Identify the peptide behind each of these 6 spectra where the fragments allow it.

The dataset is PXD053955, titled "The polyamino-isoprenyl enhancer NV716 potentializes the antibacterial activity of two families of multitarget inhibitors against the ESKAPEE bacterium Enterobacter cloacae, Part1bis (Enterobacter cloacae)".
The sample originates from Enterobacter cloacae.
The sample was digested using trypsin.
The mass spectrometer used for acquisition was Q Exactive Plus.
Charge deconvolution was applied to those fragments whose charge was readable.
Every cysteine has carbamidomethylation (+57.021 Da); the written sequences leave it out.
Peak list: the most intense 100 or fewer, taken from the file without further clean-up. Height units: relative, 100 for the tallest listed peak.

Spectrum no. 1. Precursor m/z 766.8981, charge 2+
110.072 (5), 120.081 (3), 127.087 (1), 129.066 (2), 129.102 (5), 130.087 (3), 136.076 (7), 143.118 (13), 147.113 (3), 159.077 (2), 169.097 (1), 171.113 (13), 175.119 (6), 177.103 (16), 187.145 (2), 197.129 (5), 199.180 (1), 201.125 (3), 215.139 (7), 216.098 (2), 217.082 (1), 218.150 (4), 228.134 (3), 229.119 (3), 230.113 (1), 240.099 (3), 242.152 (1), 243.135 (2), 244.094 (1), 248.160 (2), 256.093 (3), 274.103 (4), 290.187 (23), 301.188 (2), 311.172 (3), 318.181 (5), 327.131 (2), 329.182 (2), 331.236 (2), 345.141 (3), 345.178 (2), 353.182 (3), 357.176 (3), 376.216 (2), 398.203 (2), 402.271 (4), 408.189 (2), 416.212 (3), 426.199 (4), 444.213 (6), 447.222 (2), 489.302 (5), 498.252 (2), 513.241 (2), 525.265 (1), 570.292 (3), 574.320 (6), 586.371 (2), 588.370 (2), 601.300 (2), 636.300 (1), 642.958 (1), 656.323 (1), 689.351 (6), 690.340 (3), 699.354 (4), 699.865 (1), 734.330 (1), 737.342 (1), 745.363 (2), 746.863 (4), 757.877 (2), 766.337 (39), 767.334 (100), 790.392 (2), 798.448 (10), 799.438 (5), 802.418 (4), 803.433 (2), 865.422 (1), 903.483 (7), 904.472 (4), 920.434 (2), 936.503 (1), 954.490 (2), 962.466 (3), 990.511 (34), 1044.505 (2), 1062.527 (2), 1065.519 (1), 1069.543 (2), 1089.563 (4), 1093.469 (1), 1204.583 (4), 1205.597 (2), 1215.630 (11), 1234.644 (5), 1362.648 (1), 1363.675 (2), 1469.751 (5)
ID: VAGTDVSTLDGDALAK 0.90
Mass error: +5.7 ppm | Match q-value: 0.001
Matched peaks: y1-H2O+ = 129.102; y1-NH3+ = 130.087; a2+ = 143.118; y1+ = 147.113; b2+ = 171.113; y2-NH3+ = 201.125; y2+ = 218.150; b3+ = 228.134; int(AGT) = 230.113; int(GDA) = 244.094; int(GTD-H2O) = 256.093; int(GTD) = 274.103; a4+ = 301.188; b4-H2O+ = 311.172; b4+ = 329.182; y3+ = 331.236; int(AGTD) = 345.141; int(GDAL) = 357.176; y4+ = 402.271; a5+ = 416.212; b5-H2O+ = 426.199; b5+ = 444.213; b6-H2O+ = 525.265; y6+ = 574.320; y7+ = 689.351; prec-H2O++ = 757.877; y8+ = 802.418; y9+ = 903.483; y10+ = 990.511; y11+ = 1089.563; y12+ = 1204.583; y14+ = 1362.648

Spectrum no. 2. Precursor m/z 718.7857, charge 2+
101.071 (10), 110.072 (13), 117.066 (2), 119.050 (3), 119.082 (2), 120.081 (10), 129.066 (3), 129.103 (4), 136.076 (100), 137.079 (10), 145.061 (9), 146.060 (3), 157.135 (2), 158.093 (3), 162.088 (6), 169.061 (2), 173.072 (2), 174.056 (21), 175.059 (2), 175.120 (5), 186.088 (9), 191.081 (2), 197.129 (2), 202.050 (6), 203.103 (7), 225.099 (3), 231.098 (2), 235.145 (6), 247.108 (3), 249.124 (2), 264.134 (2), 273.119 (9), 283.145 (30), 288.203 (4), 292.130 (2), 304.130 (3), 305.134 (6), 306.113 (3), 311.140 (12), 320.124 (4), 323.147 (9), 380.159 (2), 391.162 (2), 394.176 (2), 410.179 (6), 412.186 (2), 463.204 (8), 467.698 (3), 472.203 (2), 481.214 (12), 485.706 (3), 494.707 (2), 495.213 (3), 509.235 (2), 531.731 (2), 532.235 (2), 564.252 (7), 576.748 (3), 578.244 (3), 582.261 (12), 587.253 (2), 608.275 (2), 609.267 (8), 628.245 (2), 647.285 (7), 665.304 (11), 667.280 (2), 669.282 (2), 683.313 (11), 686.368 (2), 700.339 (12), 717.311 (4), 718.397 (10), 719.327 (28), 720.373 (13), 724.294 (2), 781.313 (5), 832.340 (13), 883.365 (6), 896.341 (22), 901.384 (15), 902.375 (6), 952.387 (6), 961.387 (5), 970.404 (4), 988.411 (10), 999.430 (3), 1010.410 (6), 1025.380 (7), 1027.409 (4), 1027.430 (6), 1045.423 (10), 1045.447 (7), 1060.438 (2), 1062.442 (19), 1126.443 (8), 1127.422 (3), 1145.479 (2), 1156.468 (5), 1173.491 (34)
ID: YFTEN(deam)GDSAM(ox)ER 0.90
Mass error: +0.5 ppm | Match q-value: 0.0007 | Protein match: Poly(A) polymerase I (pcnB, A0A7H8UKW4) | Position in protein: 291-302
Matched peaks: Imm-F = 120.081; Imm-Y = 136.076; Imm-Y isotope = 137.079; y1-NH3+ = 158.093; y1+ = 175.120; a2+ = 283.145; int(SAM(ox)) = 306.113; b2+ = 311.140; y7++ = 391.162; b3-H2O+ = 394.176; b3+ = 412.186; y5+ = 609.267; y11-H2O++ = 628.245; y6+ = 724.294; y7+ = 781.313; y8-CH4SO+ = 832.340; y8+ = 896.341; y9-CH4SO+ = 961.387; y9+ = 1025.380; y10-CH4SO+ = 1062.442; y10+ = 1126.443

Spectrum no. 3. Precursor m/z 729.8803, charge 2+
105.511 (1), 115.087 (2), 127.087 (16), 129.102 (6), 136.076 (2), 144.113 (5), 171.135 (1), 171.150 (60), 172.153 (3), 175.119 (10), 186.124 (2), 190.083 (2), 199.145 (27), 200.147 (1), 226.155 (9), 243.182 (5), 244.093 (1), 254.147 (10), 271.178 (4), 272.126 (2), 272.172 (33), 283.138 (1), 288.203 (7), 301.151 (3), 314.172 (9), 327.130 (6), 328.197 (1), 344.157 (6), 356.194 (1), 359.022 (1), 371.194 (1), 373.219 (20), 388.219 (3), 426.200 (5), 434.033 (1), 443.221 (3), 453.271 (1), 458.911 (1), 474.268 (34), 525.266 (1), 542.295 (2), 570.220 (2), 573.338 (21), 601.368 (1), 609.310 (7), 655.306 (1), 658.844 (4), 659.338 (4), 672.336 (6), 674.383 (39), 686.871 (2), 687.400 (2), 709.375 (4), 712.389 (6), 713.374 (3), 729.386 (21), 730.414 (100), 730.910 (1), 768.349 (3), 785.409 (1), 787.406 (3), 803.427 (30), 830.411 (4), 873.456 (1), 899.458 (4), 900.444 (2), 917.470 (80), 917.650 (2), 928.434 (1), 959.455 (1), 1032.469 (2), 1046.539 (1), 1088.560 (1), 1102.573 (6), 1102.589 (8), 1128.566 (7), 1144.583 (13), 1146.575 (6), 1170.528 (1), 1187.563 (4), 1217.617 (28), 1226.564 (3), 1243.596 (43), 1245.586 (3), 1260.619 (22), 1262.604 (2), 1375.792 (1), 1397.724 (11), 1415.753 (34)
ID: VVDGK(carb)NETVTTPR 0.90
Mass error: -0.9 ppm | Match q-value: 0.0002 | Protein match: Flagellar brake protein YcgR (ycgR, A0A7H8UFX6) | Position in protein: 196-208
Matched peaks: a2+ = 171.150; a2+ isotope = 172.153; y1+ = 175.119; b2+ = 199.145; b2+ isotope = 200.147; int(NE) = 244.093; int(VDG) = 272.126; y2+ = 272.172; b3+ = 314.172; int(DGK(carb)) = 344.157; y3-NH3+ = 356.194; b4+ = 371.194; y3+ = 373.219; y4+ = 474.268; b5-NH3+ = 525.266; b5+ = 542.295; y5+ = 573.338; y6+ = 674.383; b7-NH3+ = 768.349; y7+ = 803.427; y8-H2O+ = 899.458; y8-NH3+ = 900.444; y8+ = 917.470; y10-NH3+ = 1128.566; y11-NH3+ = 1243.596; y11+ = 1260.619

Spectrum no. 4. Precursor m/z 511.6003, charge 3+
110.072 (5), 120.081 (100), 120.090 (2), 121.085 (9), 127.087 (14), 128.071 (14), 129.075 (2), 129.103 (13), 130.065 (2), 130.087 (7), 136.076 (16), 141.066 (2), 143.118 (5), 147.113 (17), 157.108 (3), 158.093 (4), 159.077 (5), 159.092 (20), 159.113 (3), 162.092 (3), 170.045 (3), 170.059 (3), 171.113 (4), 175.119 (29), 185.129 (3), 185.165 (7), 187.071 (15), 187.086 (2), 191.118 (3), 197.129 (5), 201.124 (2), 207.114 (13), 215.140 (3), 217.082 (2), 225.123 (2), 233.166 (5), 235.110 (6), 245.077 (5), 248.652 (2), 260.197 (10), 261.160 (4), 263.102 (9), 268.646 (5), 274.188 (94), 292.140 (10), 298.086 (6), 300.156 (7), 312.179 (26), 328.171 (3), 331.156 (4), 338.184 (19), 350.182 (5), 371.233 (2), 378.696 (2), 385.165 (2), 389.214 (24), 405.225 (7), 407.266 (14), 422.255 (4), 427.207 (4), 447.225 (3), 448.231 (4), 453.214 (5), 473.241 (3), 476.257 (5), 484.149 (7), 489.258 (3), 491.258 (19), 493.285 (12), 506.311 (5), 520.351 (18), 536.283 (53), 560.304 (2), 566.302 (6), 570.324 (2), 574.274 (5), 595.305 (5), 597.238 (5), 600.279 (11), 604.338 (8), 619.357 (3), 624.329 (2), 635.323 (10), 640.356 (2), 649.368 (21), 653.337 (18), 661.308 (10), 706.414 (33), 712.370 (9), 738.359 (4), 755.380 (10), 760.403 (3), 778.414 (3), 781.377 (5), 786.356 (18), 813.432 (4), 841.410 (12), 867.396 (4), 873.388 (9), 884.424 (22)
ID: K(carb)HLAFDELFDVR 0.80
Matched peaks: Imm-H = 110.072; Imm-F = 120.081; Imm-F isotope = 121.085; y1-H2O+ = 157.108; y1-NH3+ = 158.093; y1+ = 175.119; int(LA) = 185.129; int(DE-CO) = 217.082; int(LF-CO) = 233.166; int(FD-CO) = 235.110; int(DE) = 245.077; int(LF) = 261.160; int(FD) = 263.102; y4++ = 268.646; y2+ = 274.188; b2-NH3+ = 292.140; y3+ = 389.214; b3-NH3+ = 405.225; b3+ = 422.255; y7++ = 447.225; b4-NH3+ = 476.257; b4+ = 493.285; y4+ = 536.283; b5+ = 640.356; y5+ = 649.368; b6-NH3+ = 738.359; b6+ = 755.380; y6-H2O+ = 760.403; y6+ = 778.414; b7-NH3+ = 867.396; b7+ = 884.424

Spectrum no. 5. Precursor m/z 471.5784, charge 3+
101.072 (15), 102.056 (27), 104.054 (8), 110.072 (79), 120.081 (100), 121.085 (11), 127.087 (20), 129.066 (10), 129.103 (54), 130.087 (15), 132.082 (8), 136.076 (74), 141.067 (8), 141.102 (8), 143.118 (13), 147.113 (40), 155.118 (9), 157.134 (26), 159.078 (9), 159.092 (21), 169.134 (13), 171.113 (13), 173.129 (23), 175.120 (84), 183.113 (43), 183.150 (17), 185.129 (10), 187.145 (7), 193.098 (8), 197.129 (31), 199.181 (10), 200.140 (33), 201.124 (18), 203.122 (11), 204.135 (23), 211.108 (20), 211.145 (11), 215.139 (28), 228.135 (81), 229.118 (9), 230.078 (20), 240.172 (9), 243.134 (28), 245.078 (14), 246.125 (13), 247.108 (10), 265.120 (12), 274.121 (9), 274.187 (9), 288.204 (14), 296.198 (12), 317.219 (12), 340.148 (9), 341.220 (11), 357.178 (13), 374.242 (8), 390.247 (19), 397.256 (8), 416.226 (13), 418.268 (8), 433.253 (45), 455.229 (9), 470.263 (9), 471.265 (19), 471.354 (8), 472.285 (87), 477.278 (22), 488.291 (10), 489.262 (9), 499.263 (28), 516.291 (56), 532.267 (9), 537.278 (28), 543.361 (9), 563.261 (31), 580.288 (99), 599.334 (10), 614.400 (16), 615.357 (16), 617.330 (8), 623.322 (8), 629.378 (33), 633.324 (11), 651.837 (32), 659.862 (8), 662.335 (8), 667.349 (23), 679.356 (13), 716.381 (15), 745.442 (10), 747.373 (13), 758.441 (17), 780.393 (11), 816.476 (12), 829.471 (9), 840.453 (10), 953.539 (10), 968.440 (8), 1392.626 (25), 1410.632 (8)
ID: LNLEYTVM(ox)SK(carb)R 0.90
Mass error: +0.3 ppm | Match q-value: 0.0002
Matched peaks: Imm-E = 102.056; Imm-M = 104.054; Imm-Y = 136.076; y1+ = 175.120; a2+ = 200.140; b2-NH3+ = 211.108; b2+ = 228.135; b3+ = 341.220; int(NLE) = 357.178; y3-NH3+ = 416.226; y3+ = 433.253; y4-CH4SO+ = 516.291; y4-NH3+ = 563.261; y4+ = 580.288; y5-CH4SO+ = 615.357; b5+ = 633.324; y5-NH3+ = 662.335; y5+ = 679.356

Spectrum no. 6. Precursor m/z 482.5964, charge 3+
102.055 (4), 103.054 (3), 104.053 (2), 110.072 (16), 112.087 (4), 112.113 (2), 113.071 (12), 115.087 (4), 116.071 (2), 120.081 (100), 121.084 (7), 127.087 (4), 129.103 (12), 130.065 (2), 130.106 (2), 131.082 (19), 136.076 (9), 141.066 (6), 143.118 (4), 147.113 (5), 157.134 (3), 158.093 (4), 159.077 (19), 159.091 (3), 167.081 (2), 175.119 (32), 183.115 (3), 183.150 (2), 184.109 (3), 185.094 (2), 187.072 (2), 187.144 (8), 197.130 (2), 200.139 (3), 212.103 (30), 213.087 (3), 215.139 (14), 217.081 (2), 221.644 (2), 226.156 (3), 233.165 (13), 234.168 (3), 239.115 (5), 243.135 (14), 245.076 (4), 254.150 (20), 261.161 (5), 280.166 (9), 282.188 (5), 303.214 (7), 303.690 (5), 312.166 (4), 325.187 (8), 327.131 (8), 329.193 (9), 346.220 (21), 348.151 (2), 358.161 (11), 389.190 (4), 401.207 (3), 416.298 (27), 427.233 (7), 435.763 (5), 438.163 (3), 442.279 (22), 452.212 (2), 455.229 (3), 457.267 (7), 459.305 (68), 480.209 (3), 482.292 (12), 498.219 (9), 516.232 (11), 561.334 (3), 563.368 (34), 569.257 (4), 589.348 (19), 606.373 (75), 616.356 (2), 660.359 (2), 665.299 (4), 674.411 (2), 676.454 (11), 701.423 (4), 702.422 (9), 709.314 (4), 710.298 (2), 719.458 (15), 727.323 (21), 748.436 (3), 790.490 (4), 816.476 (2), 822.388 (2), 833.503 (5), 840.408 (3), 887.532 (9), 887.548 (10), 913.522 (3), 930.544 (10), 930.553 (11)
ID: GTLEDPNLFIK(carb)R 0.90
Mass error: -0.0 ppm | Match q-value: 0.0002 | Protein match: Chaperone protein HtpG (htpG, A0AB37VPK7) | Position in protein: 606-617
Matched peaks: Imm-E = 102.055; Imm-R-NH3 = 112.087; Imm-F = 120.081; Imm-F isotope = 121.084; a2+ = 131.082; b2-H2O+ = 141.066; y1-NH3+ = 158.093; b2+ = 159.077; y1+ = 175.119; int(PN-CO) = 184.109; int(DP-CO) = 185.094; int(TL-CO) = 187.144; int(TL-H2O) = 197.130; int(PN) = 212.103; int(DP) = 213.087; int(TL) = 215.139; int(ED-CO) = 217.081; y3-NH3++ = 221.644; int(LF-CO) = 233.165; int(LF-CO) isotope = 234.168; int(LE) = 243.135; int(ED) = 245.076; b3-H2O+ = 254.150; int(LF) = 261.161; y4++ = 303.690; int(PNL) = 325.187; int(DPN) = 327.131; y2-NH3+ = 329.193; y2+ = 346.220; int(LED) = 358.161; b4+ = 401.207; y3-NH3+ = 442.279; y7-NH3++ = 457.267; y3+ = 459.305; b5-H2O+ = 498.219; b5+ = 516.232; y4-NH3+ = 589.348; y4+ = 606.373; b7-H2O+ = 709.314; b7-NH3+ = 710.298; y5+ = 719.458; b7+ = 727.323; y6-NH3+ = 816.476; y6+ = 833.503; b8+ = 840.408; y7-NH3+ = 913.522; y7+ = 930.553